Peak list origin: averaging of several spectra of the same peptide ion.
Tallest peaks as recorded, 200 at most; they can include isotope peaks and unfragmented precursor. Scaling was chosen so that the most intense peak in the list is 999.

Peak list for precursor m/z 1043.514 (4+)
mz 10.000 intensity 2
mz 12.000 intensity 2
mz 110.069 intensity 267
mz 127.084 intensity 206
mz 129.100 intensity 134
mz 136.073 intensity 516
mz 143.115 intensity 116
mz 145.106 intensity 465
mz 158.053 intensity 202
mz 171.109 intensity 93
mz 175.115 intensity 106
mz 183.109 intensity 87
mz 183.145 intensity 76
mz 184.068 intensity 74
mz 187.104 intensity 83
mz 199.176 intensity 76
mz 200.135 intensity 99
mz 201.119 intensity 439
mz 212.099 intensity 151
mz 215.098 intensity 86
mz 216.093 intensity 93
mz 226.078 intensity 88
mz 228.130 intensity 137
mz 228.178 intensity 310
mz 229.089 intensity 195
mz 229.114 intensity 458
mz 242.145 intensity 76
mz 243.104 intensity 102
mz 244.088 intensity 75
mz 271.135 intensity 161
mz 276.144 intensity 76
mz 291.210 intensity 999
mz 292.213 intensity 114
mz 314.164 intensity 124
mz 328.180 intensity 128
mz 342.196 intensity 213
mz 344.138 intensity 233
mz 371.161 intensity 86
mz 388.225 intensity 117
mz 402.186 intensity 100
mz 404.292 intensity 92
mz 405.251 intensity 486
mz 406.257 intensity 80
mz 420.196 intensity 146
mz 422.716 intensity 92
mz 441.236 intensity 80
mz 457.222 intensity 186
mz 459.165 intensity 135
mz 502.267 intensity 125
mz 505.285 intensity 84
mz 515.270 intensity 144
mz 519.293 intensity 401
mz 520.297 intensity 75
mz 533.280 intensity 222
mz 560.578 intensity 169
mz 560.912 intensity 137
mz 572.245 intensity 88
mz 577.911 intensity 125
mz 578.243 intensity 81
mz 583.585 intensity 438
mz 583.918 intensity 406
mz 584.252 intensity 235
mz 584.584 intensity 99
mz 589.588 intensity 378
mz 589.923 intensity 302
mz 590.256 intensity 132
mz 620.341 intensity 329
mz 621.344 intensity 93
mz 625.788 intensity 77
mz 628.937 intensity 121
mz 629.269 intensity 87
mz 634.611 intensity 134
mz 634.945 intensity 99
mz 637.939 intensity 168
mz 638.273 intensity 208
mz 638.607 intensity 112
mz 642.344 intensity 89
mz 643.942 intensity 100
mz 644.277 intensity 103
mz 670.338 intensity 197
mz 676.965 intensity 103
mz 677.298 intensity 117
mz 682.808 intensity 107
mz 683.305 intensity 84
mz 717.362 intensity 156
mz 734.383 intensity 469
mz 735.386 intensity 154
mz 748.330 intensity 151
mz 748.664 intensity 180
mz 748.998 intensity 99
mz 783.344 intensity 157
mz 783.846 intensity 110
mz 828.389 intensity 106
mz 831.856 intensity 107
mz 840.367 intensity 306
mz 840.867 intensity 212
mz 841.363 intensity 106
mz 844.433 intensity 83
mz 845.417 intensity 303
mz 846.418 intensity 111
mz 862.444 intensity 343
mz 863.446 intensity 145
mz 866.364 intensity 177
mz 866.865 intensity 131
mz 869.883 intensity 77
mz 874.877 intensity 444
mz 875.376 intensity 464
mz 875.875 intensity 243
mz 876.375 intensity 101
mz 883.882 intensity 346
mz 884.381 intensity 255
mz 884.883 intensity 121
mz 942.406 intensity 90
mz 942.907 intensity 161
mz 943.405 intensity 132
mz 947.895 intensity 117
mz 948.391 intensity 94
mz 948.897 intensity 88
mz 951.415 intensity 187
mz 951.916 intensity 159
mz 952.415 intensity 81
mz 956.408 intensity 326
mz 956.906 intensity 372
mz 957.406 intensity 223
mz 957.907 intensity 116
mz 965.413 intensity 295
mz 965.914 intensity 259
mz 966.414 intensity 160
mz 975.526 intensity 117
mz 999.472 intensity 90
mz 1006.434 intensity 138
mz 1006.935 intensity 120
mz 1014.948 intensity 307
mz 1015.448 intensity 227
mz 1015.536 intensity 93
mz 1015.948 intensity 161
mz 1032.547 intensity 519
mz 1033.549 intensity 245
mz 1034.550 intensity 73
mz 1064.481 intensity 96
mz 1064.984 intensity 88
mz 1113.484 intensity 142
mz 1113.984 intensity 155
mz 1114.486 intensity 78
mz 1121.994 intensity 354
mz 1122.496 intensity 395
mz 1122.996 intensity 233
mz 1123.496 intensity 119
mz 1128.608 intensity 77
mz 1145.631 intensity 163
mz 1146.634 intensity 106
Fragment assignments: y1 291.210 | y2 405.251 | y3 519.293 | y4 620.341 | y5 734.383 | y6 862.444 | y7 975.526 | y8 1032.547 | y9 1145.631 | b1 276.144 | b3 420.196 | b4 533.280 | b5 670.338 | b8 999.472 | b10(2+) 625.788 | b11(2+) 682.808 | b13(2+) 783.344 | b14(2+) 840.367 | b14(3+) 560.578 | b15(2+) 883.882 | b15(3+) 589.588 | b16(2+) 965.413 | b16(3+) 643.942 | b17(2+) 1014.948 | b17(3+) 676.965 | b18(2+) 1064.481 | b19(2+) 1121.994 | b19(3+) 748.330 | y2-NH3 388.225 | y3-NH3 502.267 | y5-NH3 717.362 | y6-H2O 844.433 | y6-NH3 845.417 | y6-H2O(2+) 422.716 | y9-NH3 1128.608 | b3-H2O 402.186 | b4-H2O 515.270 | b14-NH3(2+) 831.856 | b15-H2O(2+) 874.877 | b16-H2O(2+) 956.408 | b17-NH3(2+) 1006.434 | b19-NH3(2+) 1113.484 | a4 505.285 | a5 642.344 | int(LG-CO) 143.115 | int(LG) 171.109 | int(SI-H2O) 183.109 | int(VD-CO) 187.104 | int(SI) 201.119 | int(VD) 215.098 | int(TN) 216.093 | int(NN) 229.089 | int(DL) 229.114 | int(IQ) 242.145 | int(QN) 243.104 | int(VVD) 314.164 | int(VDL) 328.180 | int(DLL) 342.196 | int(DLD) 344.138 | int(DLLD) 457.222 | int(DLDD) 459.165 | imm(H) 110.069 | imm(Y) 136.073 | cleaved tag 145.106 | y1 iso1 292.213 | y2 iso1 406.257 | y3 iso1 520.297 | b14(3+) iso1 560.912 | b15(3+) iso1 589.923 | b15(3+) iso2 590.256 | y4 iso1 621.344 | b16(3+) iso1 644.277 | b17(3+) iso1 677.298 | b11(2+) iso1 683.305 | y5 iso1 735.386 | b19(3+) iso1 748.664 | b19(3+) iso2 748.998 | b13(2+) iso1 783.846 | b14(2+) iso1 840.867 | b14(2+) iso2 841.363 | y6-NH3 iso1 846.418 | y6 iso1 863.446 | b15-H2O(2+) iso1 875.376 | b15-H2O(2+) iso2 875.875 | b15-H2O(2+) iso3 876.375 | b15(2+) iso1 884.381 | b15(2+) iso2 884.883 | b16-H2O(2+) iso1 956.906 | b16-H2O(2+) iso2 957.406 | b16-H2O(2+) iso3 957.907 | b16(2+) iso1 965.914 | b16(2+) iso2 966.414 | b17-NH3(2+) iso1 1006.935 | b17(2+) iso1 1015.448 | b17(2+) iso2 1015.948 | y8 iso1 1033.549 | y8 iso2 1034.550 | b18(2+) iso1 1064.984 | b19-NH3(2+) iso1 1113.984 | b19-NH3(2+) iso2 1114.486 | b19(2+) iso1 1122.496 | b19(2+) iso2 1122.996 | b19(2+) iso3 1123.496 | y9 iso1 1146.634
Top candidate: (+144.10)-MGSIHTNNHNNSNNSYVVDLLDLDDVLGIQNTNNK(+144.10), 99%
PTMs: an iTRAQ 4-plex tag on the N-terminus and an iTRAQ 4-plex tag on K35
Explained intensity: 77%
Bonds covered: 23 of 34
Stretches of unproven order: G2-S3, T6-N8, H9-N10, S12-N13, L20-V26

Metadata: Organism(s): Plasmodium falciparum. Fragmentation technique: HCD.